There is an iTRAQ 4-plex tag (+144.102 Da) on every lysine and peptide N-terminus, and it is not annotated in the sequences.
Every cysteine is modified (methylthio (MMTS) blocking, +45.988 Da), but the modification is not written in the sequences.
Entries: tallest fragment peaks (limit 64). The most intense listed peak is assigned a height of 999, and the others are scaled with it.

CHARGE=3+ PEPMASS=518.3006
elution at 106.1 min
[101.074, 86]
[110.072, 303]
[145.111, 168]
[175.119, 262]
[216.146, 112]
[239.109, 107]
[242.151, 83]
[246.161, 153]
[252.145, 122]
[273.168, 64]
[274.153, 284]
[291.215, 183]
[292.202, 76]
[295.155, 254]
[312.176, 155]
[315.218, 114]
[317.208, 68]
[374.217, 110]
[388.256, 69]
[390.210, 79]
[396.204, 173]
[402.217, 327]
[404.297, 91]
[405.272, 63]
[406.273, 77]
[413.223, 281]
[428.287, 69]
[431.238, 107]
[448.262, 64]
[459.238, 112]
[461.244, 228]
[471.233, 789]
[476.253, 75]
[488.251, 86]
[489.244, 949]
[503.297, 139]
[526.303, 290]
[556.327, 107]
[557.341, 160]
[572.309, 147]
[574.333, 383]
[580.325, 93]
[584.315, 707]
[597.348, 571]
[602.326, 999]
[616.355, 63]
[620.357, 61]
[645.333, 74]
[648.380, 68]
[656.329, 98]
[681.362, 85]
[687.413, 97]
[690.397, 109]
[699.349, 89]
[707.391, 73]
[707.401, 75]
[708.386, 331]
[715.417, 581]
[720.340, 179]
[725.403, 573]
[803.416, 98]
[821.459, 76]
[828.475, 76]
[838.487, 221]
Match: EQSLLLQALTHR
Estimated confidence: firm
Modifications: only the fixed ones
Theoretical neutral mass: 1551.8855 Da
Mass error: -3.5 ppm
Share of listed intensity explained: 73%
Bonds covered: 11 of 11
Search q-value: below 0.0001
Taxon: Acidithiobacillus ferrooxidans
Ion assignments:
[101.074, 86] ?
[110.072, 303] H immonium
[145.111, 168] cleaved tag
[175.119, 262] y1
[216.146, 112] ?
[239.109, 107] ?
[242.151, 83] LQ internal
[246.161, 153] a1
[252.145, 122] ?
[273.168, 64] ?
[274.153, 284] b1
[291.215, 183] ?
[292.202, 76] ?
[295.155, 254] y2-NH3
[312.176, 155] y2
[315.218, 114] ?
[317.208, 68] ?
[374.217, 110] a2
[388.256, 69] ?
[390.210, 79] ?
[396.204, 173] y3-NH3
[402.217, 327] b2
[404.297, 91] ?
[405.272, 63] ?
[406.273, 77] ?
[413.223, 281] y3
[428.287, 69] ?
[431.238, 107] ?
[448.262, 64] ?
[459.238, 112] ?
[461.244, 228] a3
[471.233, 789] b3-H2O
[476.253, 75] ?
[488.251, 86] ?
[489.244, 949] b3
[503.297, 139] ?
[526.303, 290] y4
[556.327, 107] ?
[557.341, 160] ?
[572.309, 147] ?
[574.333, 383] a4
[580.325, 93] y5-NH3
[584.315, 707] b4-H2O
[597.348, 571] y5
[602.326, 999] b4
[616.355, 63] ?
[620.357, 61] ?
[645.333, 74] ?
[648.380, 68] ?
[656.329, 98] ?
[681.362, 85] ?
[687.413, 97] a5
[690.397, 109] ?
[699.349, 89] ?
[707.391, 73] y6-H2O
[707.401, 75] ?
[708.386, 331] y6-NH3
[715.417, 581] b5
[720.340, 179] ?
[725.403, 573] y6
[803.416, 98] ?
[821.459, 76] y7-NH3
[828.475, 76] ?
[838.487, 221] y7

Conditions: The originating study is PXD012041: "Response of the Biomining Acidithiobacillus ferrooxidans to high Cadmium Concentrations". Sample origin: Acidithiobacillus ferrooxidans ATCC 53993. Proteolysis was carried out with trypsin. Analysis was carried out on TripleTOF 5600.